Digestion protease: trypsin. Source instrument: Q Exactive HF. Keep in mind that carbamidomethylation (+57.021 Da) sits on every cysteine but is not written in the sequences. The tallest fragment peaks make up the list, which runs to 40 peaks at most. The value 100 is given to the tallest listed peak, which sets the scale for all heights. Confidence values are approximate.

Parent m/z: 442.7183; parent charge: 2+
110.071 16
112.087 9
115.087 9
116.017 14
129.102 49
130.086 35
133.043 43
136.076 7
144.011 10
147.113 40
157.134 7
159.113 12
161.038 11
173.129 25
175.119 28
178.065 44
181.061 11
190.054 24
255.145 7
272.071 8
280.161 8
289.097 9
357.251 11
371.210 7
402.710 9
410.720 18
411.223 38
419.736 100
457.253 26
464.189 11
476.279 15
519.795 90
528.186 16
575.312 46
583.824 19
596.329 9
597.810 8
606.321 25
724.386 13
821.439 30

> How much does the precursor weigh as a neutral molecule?
883.422 Da, obtained as 2 × (m/z − 1.00728).

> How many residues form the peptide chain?
7 residues long.

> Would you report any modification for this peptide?
Yes, specifically acetylation on the N-terminus and oxidation on M1.

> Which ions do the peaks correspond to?
y1-H2O	129.102
y1	147.113
y1-NH3	130.086
b1	190.054
parent-CH4SO 2+	410.720
b4	528.186
immonium H	110.071
y3	357.251
b4-CH4SO	464.189

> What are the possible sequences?
(ac)-M(ox)NHSPLK
Posterior probability: 99%

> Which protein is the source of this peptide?
Plakophilin-1 (PKP1, Q13835), residues 1 to 7.

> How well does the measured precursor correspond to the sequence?
Referenced to the computed m/z of 442.7184, the error is -0.2 ppm.

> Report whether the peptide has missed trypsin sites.
It has none.